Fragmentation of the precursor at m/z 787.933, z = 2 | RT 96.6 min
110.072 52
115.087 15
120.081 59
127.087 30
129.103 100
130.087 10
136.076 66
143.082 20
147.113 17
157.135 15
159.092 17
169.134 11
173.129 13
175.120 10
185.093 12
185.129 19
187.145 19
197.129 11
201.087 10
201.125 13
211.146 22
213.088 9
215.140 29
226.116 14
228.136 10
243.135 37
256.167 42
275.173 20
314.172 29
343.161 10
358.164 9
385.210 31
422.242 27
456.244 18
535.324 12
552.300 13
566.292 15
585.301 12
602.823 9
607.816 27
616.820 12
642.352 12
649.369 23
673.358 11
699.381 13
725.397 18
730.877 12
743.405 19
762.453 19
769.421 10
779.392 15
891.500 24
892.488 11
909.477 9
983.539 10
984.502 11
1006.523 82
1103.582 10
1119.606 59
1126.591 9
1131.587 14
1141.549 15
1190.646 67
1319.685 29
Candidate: AALEALDELNLFGAK
P(correct): 0.99
Formula: C71H115N17O23
Calculated monoisotopic mass: 1573.8352 Da
Explained intensity: 60%
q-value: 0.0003
Source protein: Phosphorylase b kinase regulatory subunit (PHKA1, A0ABM5EWK5)
Residues: 207-221
Species: Pogona vitticeps
Observed mass: 1573.851 Da
Annotation: 147.11 (y(1)), 275.17 (y(3)), 422.24 (y(4)), 535.32 (y(5)), 649.37 (y(6)), 762.45 (y(7)), 891.50 (y(8)), 1006.52 (y(9)), 1119.61 (y(10)), 1190.65 (y(11)), 1319.69 (y(12)), 143.08 (b(2)), 256.17 (b(3)), 385.21 (b(4)), 456.24 (b(5)), 129.10 (y(1)-H2O), 130.09 (y(1)-NH3), 201.13 (y(2)-NH3), 743.41 (y(14)-H2O²⁺), 115.09 (a(2)), 157.14 (int. AL-CO), 185.13 (int. AL), 201.09 (int. EA), 215.14 (int. LE-CO), 228.14 (int. LN), 243.14 (int. LE), 314.17 (int. ALE), 358.16 (int. LDE), 120.08 (imm F)

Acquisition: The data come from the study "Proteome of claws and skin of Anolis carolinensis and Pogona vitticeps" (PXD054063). Organisms in this study: Anolis carolinensis and Pogona vitticeps. The digest was prepared with trypsin. Run on Orbitrap Exploris 480, fragmented with HCD.